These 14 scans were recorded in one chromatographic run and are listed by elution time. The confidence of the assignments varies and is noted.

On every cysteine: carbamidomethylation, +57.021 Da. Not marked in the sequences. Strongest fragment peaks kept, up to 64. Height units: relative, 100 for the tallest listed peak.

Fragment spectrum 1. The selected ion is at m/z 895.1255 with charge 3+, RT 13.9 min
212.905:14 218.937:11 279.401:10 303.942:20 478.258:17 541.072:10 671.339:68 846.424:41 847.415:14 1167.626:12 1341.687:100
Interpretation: none found

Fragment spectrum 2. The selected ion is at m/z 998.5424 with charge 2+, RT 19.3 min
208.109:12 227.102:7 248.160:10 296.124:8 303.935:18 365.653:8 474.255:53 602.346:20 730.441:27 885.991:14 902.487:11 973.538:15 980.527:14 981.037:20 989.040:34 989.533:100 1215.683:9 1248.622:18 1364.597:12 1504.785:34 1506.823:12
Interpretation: QPPESLKLEAGDKKPETK selected as M+1
Est. probability: 0.90
PTMs: none
Monoisotopic mass: 1994.0684 Da
From protein: NADH dehydrogenase [ubiquinone] iron-sulfur protein 3, mitochondrial (Ndufs3, Q9DCT2)
Ion assignments: 989.533 precursor-NH3++; 474.255 y4; 989.040 precursor-H2O++; 1504.785 b14-NH3; 730.441 y6; 602.346 y5; 1248.622 b12-NH3; 973.538 y9; 208.109 b2-H2O; 902.487 y8; 248.160 y2; 227.102 int PE

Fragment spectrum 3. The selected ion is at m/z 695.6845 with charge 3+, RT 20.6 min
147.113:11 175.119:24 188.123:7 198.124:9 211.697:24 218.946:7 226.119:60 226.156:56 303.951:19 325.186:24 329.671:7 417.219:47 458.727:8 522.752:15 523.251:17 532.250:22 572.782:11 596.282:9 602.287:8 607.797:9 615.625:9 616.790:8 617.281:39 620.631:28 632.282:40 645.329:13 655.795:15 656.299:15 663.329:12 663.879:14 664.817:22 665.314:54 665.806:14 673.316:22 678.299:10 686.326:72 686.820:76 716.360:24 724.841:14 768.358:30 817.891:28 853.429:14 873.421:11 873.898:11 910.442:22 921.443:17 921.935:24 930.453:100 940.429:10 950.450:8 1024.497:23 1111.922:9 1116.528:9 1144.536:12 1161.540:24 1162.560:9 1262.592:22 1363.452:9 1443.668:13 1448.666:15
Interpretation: PKPQVSWTHNGHALDNQR
Est. probability: 0.99
PTMs: none
Monoisotopic mass: 2084.0300 Da
Mass error: +0.8 ppm
From protein: Myosin-binding protein H (Mybph, P70402)
Ion assignments: 930.453 y16++; 226.119 int PQ; 226.156 b2; 417.219 y3; 768.358 y13++; 817.891 y14++; 620.631 y16+++; 921.935 y16-NH3++; 716.360 y6; 325.186 int PQV; 175.119 y1; 1161.540 y10; 1024.497 y9; 532.250 y4; 1262.592 y11; 910.442 y8; 921.443 y16-H2O++; 1448.666 y12; 724.841 y12++; 853.429 y7; 645.329 y5; 1144.536 y10-NH3; 663.329 y17+++; 873.421 y15-NH3++; 607.797 b11-H2O++; 198.124 int PQ-CO

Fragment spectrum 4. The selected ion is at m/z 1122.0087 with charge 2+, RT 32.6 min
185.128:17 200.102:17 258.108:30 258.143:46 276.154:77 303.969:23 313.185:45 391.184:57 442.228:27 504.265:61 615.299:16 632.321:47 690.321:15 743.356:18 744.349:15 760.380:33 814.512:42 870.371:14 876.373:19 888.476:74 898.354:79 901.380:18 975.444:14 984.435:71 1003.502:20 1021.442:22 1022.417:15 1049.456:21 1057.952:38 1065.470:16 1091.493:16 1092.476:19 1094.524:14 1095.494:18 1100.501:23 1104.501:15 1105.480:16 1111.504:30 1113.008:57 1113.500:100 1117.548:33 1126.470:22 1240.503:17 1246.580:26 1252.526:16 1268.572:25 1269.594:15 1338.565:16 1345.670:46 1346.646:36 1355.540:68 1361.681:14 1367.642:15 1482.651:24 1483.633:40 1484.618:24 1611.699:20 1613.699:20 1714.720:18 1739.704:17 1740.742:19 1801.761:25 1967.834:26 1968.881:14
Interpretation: LAQESTMDVENDKQQLDEK with a sodium ion in place of a proton (+21.982 Da) (unlocalised)
Est. probability: 0.90
From protein: Myosin-1 (Myh1, Q5SX40)
Ion assignments: 1113.500 precursor-NH3++; 276.154 y2; 888.476 y7; 984.435 b17++; 1355.540 b12; 504.265 y4; 391.184 y3; 1113.008 precursor-H2O++; 632.321 y5; 258.143 y2-H2O; 313.185 b3; 1483.633 b13; 760.380 y6; 1117.548 y9; 258.108 int QE; 442.228 b4; 1967.834 b17; 1268.572 y10; 1801.761 y15; 1482.651 y12; 1100.501 y9-NH3; 1126.470 b10; 1021.442 y17-NH3++; 1611.699 b14; 1003.502 y8; 1613.699 y13; 876.373 b8; 901.380 y15++; 743.356 y6-NH3; 200.102 int AQ; 1240.503 b11; 185.128 b2; 615.299 y5-NH3; 1065.470 y18++; 1367.642 y11; 870.371 b15++; 975.444 b9

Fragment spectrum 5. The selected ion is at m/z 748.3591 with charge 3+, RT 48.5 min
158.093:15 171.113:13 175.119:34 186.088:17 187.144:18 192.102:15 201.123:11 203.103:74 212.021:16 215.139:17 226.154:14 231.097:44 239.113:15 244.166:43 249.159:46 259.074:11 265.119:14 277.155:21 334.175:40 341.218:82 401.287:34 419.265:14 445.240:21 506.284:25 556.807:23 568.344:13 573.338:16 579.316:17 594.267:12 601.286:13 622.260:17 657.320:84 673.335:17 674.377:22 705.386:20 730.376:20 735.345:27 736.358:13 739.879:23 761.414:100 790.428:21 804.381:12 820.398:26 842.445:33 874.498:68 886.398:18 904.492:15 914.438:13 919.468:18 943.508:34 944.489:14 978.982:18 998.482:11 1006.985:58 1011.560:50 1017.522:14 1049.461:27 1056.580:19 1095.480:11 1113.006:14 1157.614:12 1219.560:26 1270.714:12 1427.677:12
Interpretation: TEGGATVTVKDDQVFSMNPPK with a sodium ion in place of a proton (+21.982 Da); the site is not settled
Est. probability: 0.40
Ion assignments: 341.218 y3; 203.103 a2; 1006.985 y19++; 231.097 b2; 244.166 y2; 334.175 int VFS; 820.398 y7; 886.398 b17-NH3++; 919.468 y8; 186.088 int GGA; 673.335 y6; 226.154 y2-H2O; 944.489 b10; 171.113 y3++; 914.438 y16++; 1427.677 y12; 998.482 y19-NH3++

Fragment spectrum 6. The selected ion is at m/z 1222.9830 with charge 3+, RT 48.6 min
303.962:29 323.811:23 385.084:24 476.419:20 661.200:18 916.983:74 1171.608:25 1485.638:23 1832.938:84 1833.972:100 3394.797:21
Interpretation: FGCGPPVEIGPILAVDPLGPPTSPERLTYTERTK selected as M+2
Est. probability: 0.60
Ion assignments: 1832.938 b18; 916.983 y16++

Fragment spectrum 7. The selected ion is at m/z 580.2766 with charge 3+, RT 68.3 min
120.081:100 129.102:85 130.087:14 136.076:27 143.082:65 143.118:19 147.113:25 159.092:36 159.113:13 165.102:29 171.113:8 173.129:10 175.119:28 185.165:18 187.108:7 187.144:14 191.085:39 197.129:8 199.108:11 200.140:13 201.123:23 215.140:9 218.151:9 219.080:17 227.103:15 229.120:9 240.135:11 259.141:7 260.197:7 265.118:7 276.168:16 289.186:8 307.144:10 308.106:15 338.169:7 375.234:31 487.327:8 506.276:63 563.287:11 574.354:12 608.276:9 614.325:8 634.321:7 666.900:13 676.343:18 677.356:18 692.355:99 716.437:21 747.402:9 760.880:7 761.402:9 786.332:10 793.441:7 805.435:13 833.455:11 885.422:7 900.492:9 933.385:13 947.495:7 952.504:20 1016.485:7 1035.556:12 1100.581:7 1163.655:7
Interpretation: SMYEKM(+15.99)FLWMVTR selected as M+1
Est. probability: 0.99
PTMs: oxidation on M6
Monoisotopic mass: 1736.8088 Da
From protein: Myosin-4 (Myh4, Q5SX39)
Ion assignments: 120.081 imm. F; 692.355 y5; 506.276 y4; 191.085 a2; 159.092 imm. W; 375.234 y3; 175.119 y1; 136.076 imm. Y; 201.123 int VT; 952.504 y7; 219.080 b2; 276.168 y2; 805.435 y6; 933.385 b7; 173.129 int VT-CO; 608.276 b9-NH3++; 614.325 y9++; 259.141 y2-NH3; 338.169 y5-NH3++

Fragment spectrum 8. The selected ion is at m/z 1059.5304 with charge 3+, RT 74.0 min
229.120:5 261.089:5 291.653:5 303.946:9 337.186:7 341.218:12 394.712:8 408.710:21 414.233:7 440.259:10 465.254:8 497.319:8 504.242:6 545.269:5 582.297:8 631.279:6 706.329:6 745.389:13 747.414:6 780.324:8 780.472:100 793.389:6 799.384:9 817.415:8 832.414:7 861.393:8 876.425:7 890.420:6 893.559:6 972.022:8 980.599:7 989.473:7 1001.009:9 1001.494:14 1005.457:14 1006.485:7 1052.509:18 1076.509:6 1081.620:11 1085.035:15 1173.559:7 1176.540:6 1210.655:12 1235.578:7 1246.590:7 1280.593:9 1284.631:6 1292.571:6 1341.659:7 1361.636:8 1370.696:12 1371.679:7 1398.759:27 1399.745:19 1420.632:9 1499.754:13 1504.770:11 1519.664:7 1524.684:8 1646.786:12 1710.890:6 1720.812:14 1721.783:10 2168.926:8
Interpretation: GLKDMTVMEPAPAWFECETSIPSVRPPK selected as M+3
Est. probability: 0.99
PTMs: only the fixed ones
Monoisotopic mass: 3172.5395 Da
From protein: Obscurin (Obscn, A2AAJ9)
Ion assignments: 780.472 y7; 1052.509 precursor-H2O+++; 1085.035 y19++; 1005.457 b9; 745.389 b7; 1499.754 y13; 341.218 y3; 1370.696 y12; 1081.620 y10; 440.259 int PSVR; 1280.593 b23-H2O++; 1001.009 y17++; 497.319 y4; 980.599 y9; 1341.659 b13; 876.425 b8; 337.186 int PAPA; 414.233 b4; 1173.559 b11; 1371.679 y24-H2O++; 893.559 y8; 1076.509 y19-NH3++; 545.269 b5; 261.089 int ME

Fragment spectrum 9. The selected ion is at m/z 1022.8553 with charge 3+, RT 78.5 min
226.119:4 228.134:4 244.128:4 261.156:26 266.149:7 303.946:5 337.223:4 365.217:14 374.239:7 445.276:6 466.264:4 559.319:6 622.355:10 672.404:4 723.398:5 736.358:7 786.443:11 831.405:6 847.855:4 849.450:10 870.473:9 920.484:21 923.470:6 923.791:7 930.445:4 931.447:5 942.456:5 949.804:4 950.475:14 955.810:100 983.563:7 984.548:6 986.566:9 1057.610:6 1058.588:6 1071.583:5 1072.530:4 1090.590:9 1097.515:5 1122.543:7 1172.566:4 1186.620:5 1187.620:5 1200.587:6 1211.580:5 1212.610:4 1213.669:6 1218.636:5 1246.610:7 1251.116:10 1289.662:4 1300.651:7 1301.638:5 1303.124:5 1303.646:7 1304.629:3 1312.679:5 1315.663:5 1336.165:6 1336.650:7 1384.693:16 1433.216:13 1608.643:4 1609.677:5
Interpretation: QIVPSRYFSMSFENNVASFRIQSVMK selected as M+1
Est. probability: 0.45
Ion assignments: 950.475 b16++; 1336.650 b23-NH3++; 1336.165 b23-H2O++; 1301.638 b22++; 1172.566 b20-NH3++

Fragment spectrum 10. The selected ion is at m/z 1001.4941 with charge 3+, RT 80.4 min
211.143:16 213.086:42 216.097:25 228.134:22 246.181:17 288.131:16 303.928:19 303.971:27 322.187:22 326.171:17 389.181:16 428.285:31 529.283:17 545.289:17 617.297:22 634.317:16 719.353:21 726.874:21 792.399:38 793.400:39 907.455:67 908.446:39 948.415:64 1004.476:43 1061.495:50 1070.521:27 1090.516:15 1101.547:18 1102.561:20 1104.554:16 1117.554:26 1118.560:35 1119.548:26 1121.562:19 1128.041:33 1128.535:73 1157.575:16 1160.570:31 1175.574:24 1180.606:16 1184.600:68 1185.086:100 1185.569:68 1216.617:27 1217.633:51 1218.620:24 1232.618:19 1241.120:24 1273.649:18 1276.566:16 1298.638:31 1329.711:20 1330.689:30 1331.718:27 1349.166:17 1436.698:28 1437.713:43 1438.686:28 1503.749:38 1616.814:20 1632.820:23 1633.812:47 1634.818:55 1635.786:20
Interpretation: ASFTN(+0.98)IIDTQFEVTGLLEDHRYEFR
Est. probability: 0.20
Alternative assignments: ASFTNIIDTQFEVTGLLEDHRYEFR selected as M+1 (prob. 0.10); ASFTNIIDTQ(+0.98)FEVTGLLEDHRYEFR (prob. 0.10)
Ion assignments for the first candidate: 1128.535 y18++ 13C; 1184.600 y19++; 907.455 y6; 1634.818 y13; 1004.476 y7-H2O; 1128.041 y18++; 1298.638 y21++; 1070.521 y17++; 1175.574 y19-H2O++; 1241.120 y20++; 322.187 y2; 617.297 b6-H2O; 1616.814 y13-H2O; 1232.618 y20-NH3++; 1349.166 y22++; 389.181 b4-H2O; 288.131 b3-H2O

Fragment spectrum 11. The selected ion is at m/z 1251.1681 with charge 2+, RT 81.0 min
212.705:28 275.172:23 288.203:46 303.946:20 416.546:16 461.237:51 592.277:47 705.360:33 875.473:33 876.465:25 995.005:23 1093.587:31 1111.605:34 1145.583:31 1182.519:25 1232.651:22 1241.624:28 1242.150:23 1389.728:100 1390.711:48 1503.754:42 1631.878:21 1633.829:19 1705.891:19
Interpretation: ELTGLGNALKNPFGNVGLLMGEAGK selected as M+1
Est. probability: 0.90
PTMs: none
Monoisotopic mass: 2499.3155 Da
From protein: Very long-chain specific acyl-CoA dehydrogenase, mitochondrial (Acadvl, P50544)
Ion assignments: 1389.728 y14; 461.237 y5; 592.277 y6; 1503.754 y15; 1111.605 b11; 705.360 y7; 875.473 y9; 1093.587 b11-H2O; 1145.583 y12; 275.172 y3; 1242.150 precursor-NH3++; 1631.878 y16

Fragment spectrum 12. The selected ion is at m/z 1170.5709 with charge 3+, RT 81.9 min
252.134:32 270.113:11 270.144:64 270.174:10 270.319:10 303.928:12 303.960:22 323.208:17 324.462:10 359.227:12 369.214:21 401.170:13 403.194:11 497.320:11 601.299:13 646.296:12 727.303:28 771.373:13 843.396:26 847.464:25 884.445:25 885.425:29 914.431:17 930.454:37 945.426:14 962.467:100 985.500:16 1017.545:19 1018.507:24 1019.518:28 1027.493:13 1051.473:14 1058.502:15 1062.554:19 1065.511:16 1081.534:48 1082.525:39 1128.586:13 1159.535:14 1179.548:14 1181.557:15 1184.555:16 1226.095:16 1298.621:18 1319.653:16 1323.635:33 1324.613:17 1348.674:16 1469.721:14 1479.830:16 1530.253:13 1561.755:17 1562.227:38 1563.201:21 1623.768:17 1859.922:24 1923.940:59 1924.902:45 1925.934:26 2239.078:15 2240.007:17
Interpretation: VTSVGEDWAILVWEPPKYDGGQPVTGYLM(+15.99)ER selected as M+1
Est. probability: 0.65
Alternative assignments: VTSVGEDWAILVWEPPKYDGGQ(+0.98)PVTGYLM(+15.99)ER (prob. 0.20)
The extra dalton could be deamidation or an isotope peak.
From protein: Myosin-binding protein C, fast-type (Mybpc2, Q5XKE0)
Ion assignments for the first candidate: 962.467 y17++; 270.144 b3-H2O; 1923.940 y17; 1081.534 y9; 1323.635 y12; 885.425 y7; 1859.922 y17-CH4SO; 369.214 b4-H2O; 1561.755 y27++; 323.208 int PPK; 1226.095 y21++; 2239.078 y19; 1058.502 b10; 945.426 b9; 601.299 int PPKYD; 401.170 int VGED

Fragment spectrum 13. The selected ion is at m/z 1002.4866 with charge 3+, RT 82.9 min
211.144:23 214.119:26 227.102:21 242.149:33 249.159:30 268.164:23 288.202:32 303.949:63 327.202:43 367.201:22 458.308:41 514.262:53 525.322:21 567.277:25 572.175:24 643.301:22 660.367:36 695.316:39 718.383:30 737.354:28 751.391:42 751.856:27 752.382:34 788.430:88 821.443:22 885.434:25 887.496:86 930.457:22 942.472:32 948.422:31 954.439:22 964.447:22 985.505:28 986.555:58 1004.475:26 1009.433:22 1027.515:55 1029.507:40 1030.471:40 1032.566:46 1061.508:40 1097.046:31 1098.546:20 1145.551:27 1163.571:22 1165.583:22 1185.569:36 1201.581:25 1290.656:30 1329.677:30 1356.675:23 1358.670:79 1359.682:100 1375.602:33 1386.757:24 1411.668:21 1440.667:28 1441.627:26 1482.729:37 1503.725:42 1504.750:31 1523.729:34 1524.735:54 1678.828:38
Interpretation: LPAQSIWCCCVLEN(+0.98)GDIVVGASDGIIR selected as M+2
Est. probability: 0.85
PTMs: deamidation on N14
Monoisotopic mass: 3002.4300 Da
From protein: Phospholipase A-2-activating protein (Plaa, P27612)
Ion assignments: 788.430 y8; 887.496 y9; 986.555 y10; 458.308 y4; 660.367 y6; 1375.602 b11; 288.202 y2; 211.144 b2

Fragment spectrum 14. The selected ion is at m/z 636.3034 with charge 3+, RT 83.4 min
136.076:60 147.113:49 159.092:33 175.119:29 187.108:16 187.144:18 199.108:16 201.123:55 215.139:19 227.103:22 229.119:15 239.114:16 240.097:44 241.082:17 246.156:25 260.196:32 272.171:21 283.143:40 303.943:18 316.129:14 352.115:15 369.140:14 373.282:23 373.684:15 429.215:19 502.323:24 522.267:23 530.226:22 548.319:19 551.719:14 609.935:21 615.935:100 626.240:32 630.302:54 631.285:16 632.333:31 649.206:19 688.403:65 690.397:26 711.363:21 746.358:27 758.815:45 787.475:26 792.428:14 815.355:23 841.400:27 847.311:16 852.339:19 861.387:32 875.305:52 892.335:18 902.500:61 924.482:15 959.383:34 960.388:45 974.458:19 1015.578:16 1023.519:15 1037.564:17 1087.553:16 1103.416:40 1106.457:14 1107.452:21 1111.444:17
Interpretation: QQEEEPEIDVWELLK + a sodium ion in place of a proton (+21.982 Da) (site open)
Est. probability: 0.90
From protein: Myosin-binding protein C, slow-type (Mybpc1, A0A571BEN1)
Ion assignments: 688.403 y5; 902.500 y7; 630.302 precursor-H2O+++; 875.305 b7-NH3; 147.113 y1; 240.097 b2-NH3; 1103.416 b9-NH3; 159.092 imm. W; 260.196 y2; 626.240 b5-H2O; 632.333 y10++; 787.475 y6; 502.323 y4; 373.282 y3; 530.226 int DVWE; 429.215 int WEL; 187.144 y3++; 892.335 b7; 1015.578 y8; 239.114 b2-H2O; 369.140 b3-NH3

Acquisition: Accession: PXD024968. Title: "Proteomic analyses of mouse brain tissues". The analysed material came from Mus musculus. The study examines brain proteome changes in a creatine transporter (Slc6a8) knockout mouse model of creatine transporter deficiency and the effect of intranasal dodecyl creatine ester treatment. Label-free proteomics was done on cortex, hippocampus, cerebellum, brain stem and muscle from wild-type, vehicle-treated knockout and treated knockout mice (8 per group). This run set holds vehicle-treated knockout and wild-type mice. The digesting enzyme was trypsin. The fragmentation method was HCD, and the measurements were made on Q Exactive HF.